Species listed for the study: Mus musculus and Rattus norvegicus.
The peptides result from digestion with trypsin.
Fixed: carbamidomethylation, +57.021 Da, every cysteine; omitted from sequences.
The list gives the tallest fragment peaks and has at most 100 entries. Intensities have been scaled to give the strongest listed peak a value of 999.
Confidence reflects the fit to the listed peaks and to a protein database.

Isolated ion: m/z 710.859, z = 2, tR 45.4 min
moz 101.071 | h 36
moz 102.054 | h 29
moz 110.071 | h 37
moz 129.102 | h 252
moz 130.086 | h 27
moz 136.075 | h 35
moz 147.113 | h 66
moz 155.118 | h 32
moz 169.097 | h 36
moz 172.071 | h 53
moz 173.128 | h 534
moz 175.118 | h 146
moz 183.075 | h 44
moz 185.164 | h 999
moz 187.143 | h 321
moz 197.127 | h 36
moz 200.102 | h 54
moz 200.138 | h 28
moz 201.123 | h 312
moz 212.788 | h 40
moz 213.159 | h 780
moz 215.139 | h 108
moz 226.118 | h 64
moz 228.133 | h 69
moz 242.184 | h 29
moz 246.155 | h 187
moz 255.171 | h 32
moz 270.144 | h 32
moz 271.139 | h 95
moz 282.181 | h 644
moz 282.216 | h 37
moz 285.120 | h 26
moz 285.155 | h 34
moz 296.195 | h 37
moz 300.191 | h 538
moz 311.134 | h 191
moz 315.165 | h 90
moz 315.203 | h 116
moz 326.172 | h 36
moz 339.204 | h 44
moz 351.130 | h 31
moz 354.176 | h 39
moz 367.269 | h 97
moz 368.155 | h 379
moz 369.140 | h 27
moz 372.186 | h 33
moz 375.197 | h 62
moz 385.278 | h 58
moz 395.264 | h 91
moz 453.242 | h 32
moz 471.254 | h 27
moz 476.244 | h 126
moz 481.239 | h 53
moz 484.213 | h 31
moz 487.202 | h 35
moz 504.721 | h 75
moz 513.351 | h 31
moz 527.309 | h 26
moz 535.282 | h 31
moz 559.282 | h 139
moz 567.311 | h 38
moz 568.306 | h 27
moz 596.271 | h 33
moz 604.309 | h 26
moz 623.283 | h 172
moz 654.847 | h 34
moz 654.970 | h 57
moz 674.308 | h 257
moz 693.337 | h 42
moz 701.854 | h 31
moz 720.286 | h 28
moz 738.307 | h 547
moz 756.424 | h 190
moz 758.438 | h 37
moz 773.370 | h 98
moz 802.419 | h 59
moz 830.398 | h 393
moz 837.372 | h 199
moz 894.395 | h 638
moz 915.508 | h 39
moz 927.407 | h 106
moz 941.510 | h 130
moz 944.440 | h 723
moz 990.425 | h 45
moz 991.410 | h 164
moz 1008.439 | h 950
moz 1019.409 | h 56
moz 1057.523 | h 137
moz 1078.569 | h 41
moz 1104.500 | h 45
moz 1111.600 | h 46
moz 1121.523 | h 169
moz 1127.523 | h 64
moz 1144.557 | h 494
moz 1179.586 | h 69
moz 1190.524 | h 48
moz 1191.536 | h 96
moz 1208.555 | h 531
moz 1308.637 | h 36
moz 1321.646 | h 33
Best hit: VLSINGVDM(+15.99)TEAR [99%]
Elemental formula: C58H101N17O22S; Calculated monoisotopic mass: 1419.7028 Da; Bonds covered: 12 of 12; Residues the ladder does not order: none
Labelled peaks: 175.118: y1, 246.155: y2, 375.197: y3, 476.244: y4, 623.283: y5, 738.307: y6, 837.372: y7, 894.395: y8, 1008.439: y9, 504.721: y9(2+), 1121.523: y10, 1208.555: y11, 1321.646: y12, 213.159: b2, 300.191: b3, 559.282: y5-CH4SO, 674.308: y6-CH4SO, 773.370: y7-CH4SO, 830.398: y8-CH4SO, 944.440: y9-CH4SO, 990.425: y9-H2O, 991.410: y9-NH3, 1057.523: y10-CH4SO, 1104.500: y10-NH3, 1144.557: y11-CH4SO, 1191.536: y11-NH3, 596.271: y11-NH3(2+), 282.181: b3-H2O, 395.264: b4-H2O, 567.311: b6-NH3, 185.164: a2, 701.854: parent-H2O(2+), 172.071: int(NG), 173.128: int(LS-CO), 200.138: int(IN-CO), 201.123: int(LS), 228.133: int(IN), 271.139: int(NGV), 285.155: int(ING), 315.165: int(SIN), 372.186: int(SING), 102.054: immonium E, 568.306: b6-NH3 isotope